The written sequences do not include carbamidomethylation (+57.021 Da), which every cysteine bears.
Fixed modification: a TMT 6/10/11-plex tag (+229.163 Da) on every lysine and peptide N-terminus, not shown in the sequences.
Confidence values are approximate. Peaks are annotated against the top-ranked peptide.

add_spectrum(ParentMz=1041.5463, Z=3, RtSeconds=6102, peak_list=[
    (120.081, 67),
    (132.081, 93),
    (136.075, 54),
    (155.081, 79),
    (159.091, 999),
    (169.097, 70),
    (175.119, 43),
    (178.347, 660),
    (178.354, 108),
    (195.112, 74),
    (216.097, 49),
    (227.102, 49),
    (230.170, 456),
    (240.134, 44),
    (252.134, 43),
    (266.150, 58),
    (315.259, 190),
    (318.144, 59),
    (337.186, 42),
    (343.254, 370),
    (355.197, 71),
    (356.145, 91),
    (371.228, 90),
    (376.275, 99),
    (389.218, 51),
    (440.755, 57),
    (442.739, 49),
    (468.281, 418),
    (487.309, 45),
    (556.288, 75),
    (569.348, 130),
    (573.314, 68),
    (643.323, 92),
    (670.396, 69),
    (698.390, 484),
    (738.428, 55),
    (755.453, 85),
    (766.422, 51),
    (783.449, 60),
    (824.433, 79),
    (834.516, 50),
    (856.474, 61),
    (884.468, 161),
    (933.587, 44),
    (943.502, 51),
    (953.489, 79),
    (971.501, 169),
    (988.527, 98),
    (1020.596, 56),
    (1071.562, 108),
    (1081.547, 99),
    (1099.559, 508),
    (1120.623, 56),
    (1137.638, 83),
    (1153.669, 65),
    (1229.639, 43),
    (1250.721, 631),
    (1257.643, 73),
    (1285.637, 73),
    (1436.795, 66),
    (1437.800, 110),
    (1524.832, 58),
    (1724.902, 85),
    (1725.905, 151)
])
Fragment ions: 371.228 (y4) | 468.281 (y5 +P) | 834.516 (y8 +RPL) | 933.587 (y9 +V) | 1153.669 (y11 +GY) | 1250.721 (y12 +P) | 1436.795 (y13 +W) | 1724.902 (y17) | 343.254 (b1 +L) | 569.348 (b3 +PE) | 698.390 (b4 +E) | 884.468 (b5 +W) | 971.501 (b6 +S) | 1099.559 (b7 +Q) | 1285.637 (b8 +W) | 953.489 (b6-H2O) | 1081.547 (b7-H2O) | 315.259 (a1) | 670.396 (a4) | 856.474 (a5) | 943.502 (a6) | 1071.562 (a7) | 1257.643 (a8) | 155.081 (int(PG)) | 169.097 (int(PA)) | 195.112 (int(PP)) | 216.097 (int(SQ)) | 227.102 (int(PE)) | 240.134 (int(PAA)) | 266.150 (int(PPA)) | 318.144 (int(PGY)) | 337.186 (int(PPAA)) | 356.145 (int(PEE)) | 573.314 (int(PGYVR)) | 136.075 (immonium Y) | 159.091 (immonium W) | 230.170 (cleaved tag) | 1437.800 (y13 M+1) | 1725.905 (y17 M+1)
Top candidate: LPEEWSQWLGGSSWPGYVRPLPPAAI
Confidence: 99%
PTMs: only the fixed ones | Precursor mass error: -1.8 ppm | Measured neutral mass: 3121.617 Da | Order not shown by the fragments: P2-E3, G10-S13, G16-Y17, R19-L21, P23-I26

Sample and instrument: The study's record names Homo sapiens and Mus musculus. Sample details: material: patient-derived xenograft tumor; clinical group: ER-positive breast cancer; fraction: 05. Proteolysis: trypsin. Fragmentation: HCD; instrument: LTQ Orbitrap.